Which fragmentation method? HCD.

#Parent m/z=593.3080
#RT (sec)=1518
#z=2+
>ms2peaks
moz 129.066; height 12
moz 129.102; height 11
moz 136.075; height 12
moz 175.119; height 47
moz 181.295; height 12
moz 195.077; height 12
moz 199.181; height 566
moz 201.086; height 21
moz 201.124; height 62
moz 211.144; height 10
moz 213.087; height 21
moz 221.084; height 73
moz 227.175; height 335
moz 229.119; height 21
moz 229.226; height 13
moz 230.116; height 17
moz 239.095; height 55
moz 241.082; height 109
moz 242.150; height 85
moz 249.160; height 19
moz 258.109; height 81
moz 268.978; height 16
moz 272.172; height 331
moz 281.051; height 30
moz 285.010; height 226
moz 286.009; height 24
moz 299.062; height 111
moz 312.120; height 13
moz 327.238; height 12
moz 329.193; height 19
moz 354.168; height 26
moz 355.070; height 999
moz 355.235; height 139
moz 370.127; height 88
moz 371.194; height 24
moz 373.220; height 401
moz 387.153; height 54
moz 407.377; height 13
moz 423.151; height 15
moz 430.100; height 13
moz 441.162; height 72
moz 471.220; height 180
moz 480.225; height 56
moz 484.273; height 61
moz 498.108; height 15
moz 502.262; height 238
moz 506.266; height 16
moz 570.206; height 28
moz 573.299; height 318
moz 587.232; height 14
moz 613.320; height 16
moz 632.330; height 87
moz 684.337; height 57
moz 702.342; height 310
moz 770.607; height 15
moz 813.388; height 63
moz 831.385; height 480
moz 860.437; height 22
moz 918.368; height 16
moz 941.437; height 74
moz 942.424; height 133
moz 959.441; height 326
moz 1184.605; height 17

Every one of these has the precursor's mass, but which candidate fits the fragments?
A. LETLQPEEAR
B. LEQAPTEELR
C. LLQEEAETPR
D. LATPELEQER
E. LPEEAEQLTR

Candidate C, LLQEEAETPR.

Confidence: secure
Annotated peaks: y1 175.119 | y2 272.172 | y3 373.220 | y4 502.262 | y5 573.299 | y6 702.342 | y7 831.385 | y8 959.441 | y8++ 480.225 | b2 227.175 | b3 355.235 | b4 484.273 | b5 613.320 | y6-H2O 684.337 | y8-H2O 941.437 | y8-NH3 942.424 | y8-H2O++ 471.220 | a2 199.181 | a3 327.238 | internal-EA 201.086 | internal-QE-CO 230.116 | internal-LQ 242.150 | internal-QE 258.109 | internal-LQE 371.194 | internal-QEE 387.153